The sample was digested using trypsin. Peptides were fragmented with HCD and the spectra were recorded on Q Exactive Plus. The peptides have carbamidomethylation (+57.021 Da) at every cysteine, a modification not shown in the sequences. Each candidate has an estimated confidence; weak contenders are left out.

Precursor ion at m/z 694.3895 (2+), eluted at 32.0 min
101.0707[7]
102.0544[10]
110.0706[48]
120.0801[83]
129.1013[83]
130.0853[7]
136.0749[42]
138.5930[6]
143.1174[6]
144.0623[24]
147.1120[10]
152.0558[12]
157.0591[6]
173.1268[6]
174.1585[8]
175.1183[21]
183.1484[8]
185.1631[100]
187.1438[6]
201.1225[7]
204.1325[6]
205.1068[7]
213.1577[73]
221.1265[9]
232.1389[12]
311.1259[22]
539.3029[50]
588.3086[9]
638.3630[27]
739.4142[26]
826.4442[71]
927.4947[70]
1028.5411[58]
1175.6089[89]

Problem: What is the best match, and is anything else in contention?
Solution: IVFTTSTVGHIGR
Confidence: 0.99

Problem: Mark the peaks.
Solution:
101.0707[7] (unknown)
102.0544[10] (unknown)
110.0706[48] (Imm-H)
120.0801[83] (Imm-F)
129.1013[83] (unknown)
130.0853[7] (unknown)
136.0749[42] (unknown)
138.5930[6] (unknown)
143.1174[6] (unknown)
144.0623[24] (unknown)
147.1120[10] (unknown)
152.0558[12] (unknown)
157.0591[6] (unknown)
173.1268[6] (int. TV-CO)
174.1585[8] (unknown)
175.1183[21] (y1)
183.1484[8] (unknown)
185.1631[100] (a2)
187.1438[6] (unknown)
201.1225[7] (int. TV)
204.1325[6] (unknown)
205.1068[7] (unknown)
213.1577[73] (b2)
221.1265[9] (unknown)
232.1389[12] (y2)
311.1259[22] (unknown)
539.3029[50] (y5)
588.3086[9] (y11^2+)
638.3630[27] (y6)
739.4142[26] (y7)
826.4442[71] (y8)
927.4947[70] (y9)
1028.5411[58] (y10)
1175.6089[89] (y11)

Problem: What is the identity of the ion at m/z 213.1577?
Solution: m/z: 213.1577 | Ion: b2 | Description: the first 2 residues (IV), charge 1+

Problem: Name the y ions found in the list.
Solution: y1, y2, y5, y6, y7, y8, y9, y10 and y11.

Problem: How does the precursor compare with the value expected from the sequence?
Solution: theoretical_mz=694.3883; error=+1.8 ppm.